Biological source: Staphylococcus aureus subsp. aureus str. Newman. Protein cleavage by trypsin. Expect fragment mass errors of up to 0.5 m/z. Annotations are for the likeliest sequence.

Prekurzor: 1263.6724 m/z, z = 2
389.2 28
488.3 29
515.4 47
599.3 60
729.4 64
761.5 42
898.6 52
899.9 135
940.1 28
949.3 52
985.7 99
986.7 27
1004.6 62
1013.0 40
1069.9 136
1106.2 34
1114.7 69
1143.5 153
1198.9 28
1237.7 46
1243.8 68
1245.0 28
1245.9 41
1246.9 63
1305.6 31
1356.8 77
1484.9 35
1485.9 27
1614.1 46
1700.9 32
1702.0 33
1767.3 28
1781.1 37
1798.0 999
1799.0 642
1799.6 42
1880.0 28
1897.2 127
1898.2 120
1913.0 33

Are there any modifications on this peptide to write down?
Nope.

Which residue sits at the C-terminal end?
R, that is, arginine.

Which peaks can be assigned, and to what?
515.4 [y5], 761.5 [y7], 898.6 [y8], 985.7 [y9], 1114.7 [y10], 1243.8 [y11], 1356.8 [y12], 1484.9 [y13], 1614.1 [y14], 1700.9 [y15], 1798.0 [y16], 899.9 [y16^2], 1897.2 [y17], 949.3 [y17^2], 1013.0 [y18^2], 1069.9 [y19^2], 1143.5 [y20^2], 389.2 [b3], 729.4 [b6], 1913.0 [b16], 1781.1 [y16-NH3], 1880.0 [y17-NH3], 940.1 [y17-H2O^2], 986.7 [y9 M+1], 1485.9 [y13 M+1], 1702.0 [y15 M+1], 1799.0 [y16 M+1], 1898.2 [y17 M+1]

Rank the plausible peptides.
1) LQFIQVPSEQLEESHFVGIGLR - high, 99%

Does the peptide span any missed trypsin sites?
None.

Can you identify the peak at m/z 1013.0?
The peak at m/z 1013.0 belongs to y18^2, i.e. the last 18 residues (QVPSEQLEESHFVGIGLR), charge 2+.